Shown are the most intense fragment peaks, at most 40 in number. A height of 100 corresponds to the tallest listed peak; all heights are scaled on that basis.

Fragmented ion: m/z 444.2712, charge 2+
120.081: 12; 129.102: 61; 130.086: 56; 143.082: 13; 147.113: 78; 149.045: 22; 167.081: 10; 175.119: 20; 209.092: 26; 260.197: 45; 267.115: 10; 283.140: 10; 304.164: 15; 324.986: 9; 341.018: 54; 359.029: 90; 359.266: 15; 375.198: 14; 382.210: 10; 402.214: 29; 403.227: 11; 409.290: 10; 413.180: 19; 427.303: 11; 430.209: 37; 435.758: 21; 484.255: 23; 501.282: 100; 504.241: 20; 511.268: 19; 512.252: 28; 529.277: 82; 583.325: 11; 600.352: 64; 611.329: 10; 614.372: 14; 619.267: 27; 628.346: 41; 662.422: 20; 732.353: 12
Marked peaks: 147.113 (y1 +K), 260.197 (y2 +I), 359.266 (y3 +V), 382.210 (b5), 529.277 (b6 +F), 628.346 (b7 +V), 129.102 (y1-H2O), 130.086 (y1-NH3), 511.268 (b6-H2O), 501.282 (a6), 600.352 (a7), 435.758 (prec-NH3++), 120.081 (imm(F))
Sequence: GGGLPFVIK, probability 95%
Modified residues: none; Formula: C43H70N10O10; Monoisotopic mass: 886.5276 Da; Precursor error: +0.2 ppm; Share of listed intensity explained: 51%; Observed mass: 886.528 Da; Order not shown by the fragments: G1-P5

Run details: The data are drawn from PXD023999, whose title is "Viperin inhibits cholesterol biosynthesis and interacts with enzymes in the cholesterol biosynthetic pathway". The specimen is from Homo sapiens. The sample: strain: HEK293T; material: cells; genotype: 3x-FLAG empty vector; treatment: anti-FLAG pull-down; extract: anti-FLAG immunoprecipitation. Proteins were proteolysed with trypsin. Mass spectrometer: Orbitrap Fusion. Fragmentation method: HCD.